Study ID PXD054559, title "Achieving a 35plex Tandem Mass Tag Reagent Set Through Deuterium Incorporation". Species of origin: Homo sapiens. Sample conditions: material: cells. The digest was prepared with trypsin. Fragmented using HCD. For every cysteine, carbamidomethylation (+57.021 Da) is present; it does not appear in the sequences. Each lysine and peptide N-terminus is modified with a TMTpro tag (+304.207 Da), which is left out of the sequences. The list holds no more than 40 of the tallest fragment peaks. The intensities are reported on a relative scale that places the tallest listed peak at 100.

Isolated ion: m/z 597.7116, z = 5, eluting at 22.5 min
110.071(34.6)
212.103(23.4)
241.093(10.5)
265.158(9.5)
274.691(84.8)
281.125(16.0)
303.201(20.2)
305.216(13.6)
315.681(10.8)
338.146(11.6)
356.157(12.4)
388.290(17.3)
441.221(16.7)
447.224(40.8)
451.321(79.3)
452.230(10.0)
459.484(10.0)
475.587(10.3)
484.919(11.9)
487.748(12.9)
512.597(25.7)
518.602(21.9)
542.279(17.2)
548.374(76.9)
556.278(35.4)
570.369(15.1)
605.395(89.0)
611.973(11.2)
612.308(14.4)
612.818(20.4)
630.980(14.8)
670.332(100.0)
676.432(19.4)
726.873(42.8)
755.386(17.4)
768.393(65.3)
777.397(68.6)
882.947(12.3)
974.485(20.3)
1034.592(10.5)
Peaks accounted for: y1 = 451.321, y2 = 548.374, y2++ = 274.691, y3 = 605.395, y3++ = 303.201, y4 = 676.432, b2++ = 265.158, b3++ = 315.681, b6++ = 452.230, b7 = 974.485, b7++ = 487.748, b8++ = 556.278, b9++ = 612.818, b10++ = 670.332, b10+++ = 447.224, b11++ = 726.873, b11+++ = 484.919, b12++ = 777.397, b12+++ = 518.602, b14++ = 882.947, b12-H2O++ = 768.393, internal-PN = 212.103, internal-PNSG = 356.157, imm. H = 110.071, intact tag = 305.216
Call: SHTSEGAHLDITPNSGAAGNSAGPK 99%
Calculated mass: 2983.5245 Da; Precursor mass error: -1.0 ppm; Explained intensity: 81%; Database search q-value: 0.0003